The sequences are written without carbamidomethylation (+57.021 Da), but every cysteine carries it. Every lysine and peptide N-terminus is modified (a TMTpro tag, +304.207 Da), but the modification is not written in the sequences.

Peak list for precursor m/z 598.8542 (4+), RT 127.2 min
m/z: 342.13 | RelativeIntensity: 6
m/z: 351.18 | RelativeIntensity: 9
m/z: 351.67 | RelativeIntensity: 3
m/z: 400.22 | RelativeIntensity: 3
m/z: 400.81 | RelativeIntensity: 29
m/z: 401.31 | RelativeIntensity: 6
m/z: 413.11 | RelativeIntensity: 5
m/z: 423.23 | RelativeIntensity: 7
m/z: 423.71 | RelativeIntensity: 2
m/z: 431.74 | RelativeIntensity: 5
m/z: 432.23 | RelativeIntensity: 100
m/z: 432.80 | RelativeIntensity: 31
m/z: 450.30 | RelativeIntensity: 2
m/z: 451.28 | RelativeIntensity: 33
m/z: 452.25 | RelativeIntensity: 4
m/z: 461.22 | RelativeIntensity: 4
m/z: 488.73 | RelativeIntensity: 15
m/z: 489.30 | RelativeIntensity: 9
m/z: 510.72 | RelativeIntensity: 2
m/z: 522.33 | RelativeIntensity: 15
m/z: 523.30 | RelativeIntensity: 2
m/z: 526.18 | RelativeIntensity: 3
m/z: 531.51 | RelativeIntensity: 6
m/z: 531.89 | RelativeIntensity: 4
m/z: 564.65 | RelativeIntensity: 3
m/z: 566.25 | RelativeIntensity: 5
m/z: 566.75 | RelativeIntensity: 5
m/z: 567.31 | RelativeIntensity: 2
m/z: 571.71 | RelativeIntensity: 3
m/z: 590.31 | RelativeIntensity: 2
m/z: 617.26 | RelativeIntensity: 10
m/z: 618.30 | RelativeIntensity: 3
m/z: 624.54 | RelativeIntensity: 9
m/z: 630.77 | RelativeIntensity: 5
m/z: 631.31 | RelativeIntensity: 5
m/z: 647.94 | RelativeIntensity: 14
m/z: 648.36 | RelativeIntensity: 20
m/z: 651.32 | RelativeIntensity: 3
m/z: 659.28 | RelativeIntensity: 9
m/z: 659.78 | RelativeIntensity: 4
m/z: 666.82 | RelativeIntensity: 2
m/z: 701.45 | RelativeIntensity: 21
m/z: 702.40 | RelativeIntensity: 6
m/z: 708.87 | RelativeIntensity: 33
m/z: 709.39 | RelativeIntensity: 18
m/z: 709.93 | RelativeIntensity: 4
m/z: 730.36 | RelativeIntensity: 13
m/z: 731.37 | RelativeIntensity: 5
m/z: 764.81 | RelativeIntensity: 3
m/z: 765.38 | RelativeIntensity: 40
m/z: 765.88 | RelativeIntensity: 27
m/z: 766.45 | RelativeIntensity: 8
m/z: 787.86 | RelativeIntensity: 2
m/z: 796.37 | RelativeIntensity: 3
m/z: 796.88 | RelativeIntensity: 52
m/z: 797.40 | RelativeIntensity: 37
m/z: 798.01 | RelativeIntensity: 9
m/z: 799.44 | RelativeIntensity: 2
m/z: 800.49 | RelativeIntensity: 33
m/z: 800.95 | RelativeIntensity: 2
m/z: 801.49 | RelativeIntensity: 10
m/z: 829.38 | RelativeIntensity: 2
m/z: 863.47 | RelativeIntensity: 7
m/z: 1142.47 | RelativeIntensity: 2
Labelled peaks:
y1 +K: 451.28
y2 +A: 522.33
y3 +E: 651.32
y5 +PD: 863.47
y5++: 432.23
y6++ +I: 488.73
y12++: 796.88
b2 +AL: 489.30
b4 +IV: 701.45
b4++: 351.18
b5 +V: 800.49
b5++: 400.81
b10++: 659.28
b11++ +V: 708.87
b12++ +I: 765.38
a2: 461.22
y1 iso1: 452.25
y2 iso1: 523.30
b4 iso1: 702.40
Candidate peptides:
1. ALIVVPYAEGVIPDEAK (confidence 99%)
Modifications: only the fixed ones | Molecular formula: C99[13C]14H184N20[15N]4O31 | Intensity explained: 57% | Backbone bonds with an ion: 9 of 16 | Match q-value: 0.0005 | Source protein: Serine/arginine-rich splicing factor 11 (SRSF11, Q05519) | Location: 104-120 | Protein's organism: Homo sapiens | Residues the ladder does not order: A1-L2, I3-V4, P6-G10, P13-D14

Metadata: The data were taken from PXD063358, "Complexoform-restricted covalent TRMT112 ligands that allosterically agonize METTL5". The origin of the sample is Homo sapiens. Experimental condition: strain: Ramos; material: cells; extract: streptavidin enrichment of probe-labelled proteins (protein-directed ABPP); method: TMT multiplex, MS3, Orbitrap; multiplexed conditions: DMSO or competitors FWG-1A, FWG-1B, FWG-2A, FWG-2B (50 µM, 3 h) followed by alkyne probes FWG-3A, FWG-3B, FWG-4A, FWG-4B (10 µM, 1 h); fraction: 08. Digest: trypsin. Which fragmentation method? CID. Fragment masses are of low resolution, good to about 0.5 m/z.